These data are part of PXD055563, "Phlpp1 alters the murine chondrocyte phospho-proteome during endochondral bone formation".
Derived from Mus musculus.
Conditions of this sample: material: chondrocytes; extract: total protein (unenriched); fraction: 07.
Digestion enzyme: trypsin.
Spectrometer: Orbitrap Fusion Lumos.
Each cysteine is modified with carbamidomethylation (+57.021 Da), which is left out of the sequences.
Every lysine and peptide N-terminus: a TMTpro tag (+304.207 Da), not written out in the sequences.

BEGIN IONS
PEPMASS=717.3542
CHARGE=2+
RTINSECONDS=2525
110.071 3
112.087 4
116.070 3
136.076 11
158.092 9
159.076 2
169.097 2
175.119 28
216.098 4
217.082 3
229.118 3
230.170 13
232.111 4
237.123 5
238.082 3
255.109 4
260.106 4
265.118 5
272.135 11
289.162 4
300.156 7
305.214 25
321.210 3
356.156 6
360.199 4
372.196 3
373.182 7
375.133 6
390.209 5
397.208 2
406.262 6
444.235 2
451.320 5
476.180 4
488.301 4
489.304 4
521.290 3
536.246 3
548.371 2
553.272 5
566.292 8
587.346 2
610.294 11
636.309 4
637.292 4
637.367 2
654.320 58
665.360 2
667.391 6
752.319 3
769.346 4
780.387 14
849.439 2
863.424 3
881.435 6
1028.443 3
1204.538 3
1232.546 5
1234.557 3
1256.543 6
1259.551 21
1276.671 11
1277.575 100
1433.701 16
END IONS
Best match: TCVDTYTNR
Probability: 99%
PTMs: only the fixed ones; Molecular formula: C53[13C]7H97N15[15N]2O21S; Theoretical neutral mass: 1432.6941 Da; Error: -0.2 ppm; Share of listed intensity explained: 49%; Bond coverage: 8 of 8; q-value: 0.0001; Protein's organism: Mus musculus
Fragment ions: y1 175.119 | y2 289.162 | y3 390.209 | y4 553.272 | y5 654.320 | y6 769.346 | y8 1028.443 | b1 406.262 | b2 566.292 | b3 665.360 | b4 780.387 | b5 881.435 | y1-17 158.092 | y2-17 272.135 | y3-18 372.196 | y3-17 373.182 | y4-17 536.246 | y5-18 636.309 | y5-17 637.292 | y6-17 752.319 | b5-18 863.424 | a3 637.367 | precursor 1433.701 | internal CVD 375.133 | internal CVDT 476.180 | Imm-R-17 112.087 | Imm-Y 136.076 | cleaved tag 305.214